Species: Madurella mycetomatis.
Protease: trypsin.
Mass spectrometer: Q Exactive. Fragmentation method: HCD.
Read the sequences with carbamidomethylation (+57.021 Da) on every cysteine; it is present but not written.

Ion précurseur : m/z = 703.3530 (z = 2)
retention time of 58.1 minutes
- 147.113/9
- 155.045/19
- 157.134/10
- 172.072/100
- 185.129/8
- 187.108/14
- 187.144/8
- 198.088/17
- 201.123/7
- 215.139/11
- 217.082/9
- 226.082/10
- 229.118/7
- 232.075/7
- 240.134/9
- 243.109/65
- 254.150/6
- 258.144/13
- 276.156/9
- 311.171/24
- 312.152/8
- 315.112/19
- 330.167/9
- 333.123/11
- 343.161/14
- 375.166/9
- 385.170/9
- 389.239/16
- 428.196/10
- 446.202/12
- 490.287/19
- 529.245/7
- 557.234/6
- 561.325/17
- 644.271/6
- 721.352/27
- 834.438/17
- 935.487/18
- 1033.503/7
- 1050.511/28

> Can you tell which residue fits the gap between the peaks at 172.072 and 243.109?
Peak-to-peak difference 71.037; matches alanine (A), residue mass 71.037.

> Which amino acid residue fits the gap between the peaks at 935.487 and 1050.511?
The observed gap, 115.024, agrees with the residue mass of aspartate (D), 115.027.

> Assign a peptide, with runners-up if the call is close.
GNALDTLCATLEK
Conf.: confident

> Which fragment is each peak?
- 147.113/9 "y1"
- 155.045/19 "b2-NH3"
- 157.134/10 "internal-AL-CO"
- 172.072/100 "b2"
- 185.129/8 "internal-AL"
- 187.108/14 "?"
- 187.144/8 "internal-TL-CO"
- 198.088/17 "?"
- 201.123/7 "internal-LD-CO"
- 215.139/11 "internal-TL"
- 217.082/9 "internal-DT"
- 226.082/10 "b3-NH3"
- 229.118/7 "internal-LD"
- 232.075/7 "internal-CA"
- 240.134/9 "?"
- 243.109/65 "b3"
- 254.150/6 "?"
- 258.144/13 "y2-H2O"
- 276.156/9 "y2"
- 311.171/24 "?"
- 312.152/8 "?"
- 315.112/19 "internal-CAT-H2O"
- 330.167/9 "internal-LDT"
- 333.123/11 "internal-CAT"
- 343.161/14 "?"
- 375.166/9 "?"
- 385.170/9 "?"
- 389.239/16 "y3"
- 428.196/10 "?"
- 446.202/12 "?"
- 490.287/19 "y4"
- 529.245/7 "?"
- 557.234/6 "?"
- 561.325/17 "y5"
- 644.271/6 "?"
- 721.352/27 "y6"
- 834.438/17 "y7"
- 935.487/18 "y8"
- 1033.503/7 "?"
- 1050.511/28 "y9"

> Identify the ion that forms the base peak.
The identity of the m/z 172.072 peak is b2: the first 2 residues (GN), charge 1+.

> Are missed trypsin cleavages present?
Zero missed sites.

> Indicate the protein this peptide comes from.
Saccharopine dehydrogenase [NADP(+), L-glutamate-forming] (MMYC01_204197, A0A175W342), residues 334 to 346.